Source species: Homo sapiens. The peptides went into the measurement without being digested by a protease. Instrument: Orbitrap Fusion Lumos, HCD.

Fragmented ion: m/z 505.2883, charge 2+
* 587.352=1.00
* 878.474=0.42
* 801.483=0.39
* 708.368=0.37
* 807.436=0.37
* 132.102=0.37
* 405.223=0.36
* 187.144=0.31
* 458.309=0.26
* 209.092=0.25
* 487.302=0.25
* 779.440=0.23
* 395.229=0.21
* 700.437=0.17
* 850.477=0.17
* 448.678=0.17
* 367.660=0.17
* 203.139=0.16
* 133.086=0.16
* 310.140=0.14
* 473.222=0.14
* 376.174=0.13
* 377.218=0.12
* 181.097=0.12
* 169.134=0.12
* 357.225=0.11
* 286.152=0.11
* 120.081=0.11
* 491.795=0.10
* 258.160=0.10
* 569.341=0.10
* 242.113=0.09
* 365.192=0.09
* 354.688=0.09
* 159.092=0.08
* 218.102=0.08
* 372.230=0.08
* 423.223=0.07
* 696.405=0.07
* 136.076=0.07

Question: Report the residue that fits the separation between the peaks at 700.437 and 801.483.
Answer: Gap 101.046: threonine (T), residue mass 101.048.

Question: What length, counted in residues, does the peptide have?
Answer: Number of residues: 9.

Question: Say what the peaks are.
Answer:
132.102  y1
181.097  a2
203.139  y2
209.092  b2
286.152  int. ER
310.140  b3
354.688  b6^2
395.229  a4
423.223  b4
458.309  y4
569.341  y5-H2O
587.352  y5
696.405  int. PTIERV
700.437  y6
708.368  b6
779.440  a7
801.483  y7
807.436  b7
850.477  a8
878.474  b8

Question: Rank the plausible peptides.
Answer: [-17.0265]-QPTIERVAL (99%)

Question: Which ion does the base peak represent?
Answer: It is y5 at m/z 587.352: the last 5 residues (ERVAL), charge 1+.